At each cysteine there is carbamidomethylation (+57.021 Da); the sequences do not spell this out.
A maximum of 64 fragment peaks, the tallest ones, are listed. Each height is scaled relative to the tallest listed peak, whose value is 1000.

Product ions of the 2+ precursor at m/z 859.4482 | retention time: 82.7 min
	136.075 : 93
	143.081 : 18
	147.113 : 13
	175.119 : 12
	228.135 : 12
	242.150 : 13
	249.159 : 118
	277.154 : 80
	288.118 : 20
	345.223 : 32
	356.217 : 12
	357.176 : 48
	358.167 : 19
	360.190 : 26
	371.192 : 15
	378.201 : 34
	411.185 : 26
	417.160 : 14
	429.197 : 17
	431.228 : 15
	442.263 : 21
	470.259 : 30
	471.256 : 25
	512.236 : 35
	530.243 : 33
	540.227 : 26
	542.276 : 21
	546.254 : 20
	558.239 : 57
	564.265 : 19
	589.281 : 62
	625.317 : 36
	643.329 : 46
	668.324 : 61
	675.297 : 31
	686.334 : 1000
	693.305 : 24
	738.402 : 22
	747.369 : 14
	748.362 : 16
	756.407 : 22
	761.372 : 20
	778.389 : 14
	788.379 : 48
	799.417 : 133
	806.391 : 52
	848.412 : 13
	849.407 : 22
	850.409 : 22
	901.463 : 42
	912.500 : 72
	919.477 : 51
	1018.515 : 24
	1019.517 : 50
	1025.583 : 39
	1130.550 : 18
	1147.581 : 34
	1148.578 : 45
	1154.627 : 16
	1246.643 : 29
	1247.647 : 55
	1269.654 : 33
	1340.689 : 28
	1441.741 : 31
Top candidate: YLTADELLIPPSEEK (near certain)
Modifications: none
Elemental formula: C78H124N16O27
Matched intensity: 72%
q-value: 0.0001
Taxon: Marchantia polymorpha
Measured neutral mass: 1716.882 Da
Ions assigned:
136.075	immonium Y
147.113	y1
249.159	a2
277.154	b2
288.118	internal TAD
356.217	internal ELL
360.190	b3-H2O
378.201	b3
411.185	internal PPSE
417.160	internal TADE
429.197	internal ADEL
431.228	b4-H2O
540.227	internal PPSEE
546.254	b5-H2O
564.265	b5
589.281	y5
668.324	y6-H2O
675.297	b6-H2O
686.334	y6
693.305	b6
788.379	b7-H2O
799.417	y7
806.391	b7
901.463	b8-H2O
912.500	y8
919.477	b8
1025.583	y9
1154.627	y10
1269.654	y11
1340.689	y12
1441.741	y13

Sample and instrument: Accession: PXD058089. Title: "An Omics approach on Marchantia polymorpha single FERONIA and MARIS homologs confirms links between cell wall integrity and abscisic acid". The sample under study is from Marchantia polymorpha. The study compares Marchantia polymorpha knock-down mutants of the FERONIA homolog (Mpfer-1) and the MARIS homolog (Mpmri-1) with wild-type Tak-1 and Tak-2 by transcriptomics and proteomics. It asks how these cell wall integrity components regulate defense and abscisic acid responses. Conditions of this sample: run type: fraction series; material: thallus with rhizoids; pooled conditions: Tak-1, Tak-2, Mpfer-1, Mpmri-1; extract: strong cation exchange fractionation; fraction: SCX fraction 5. Protease for the digest: trypsin. Acquisition: HCD on Q Exactive Plus.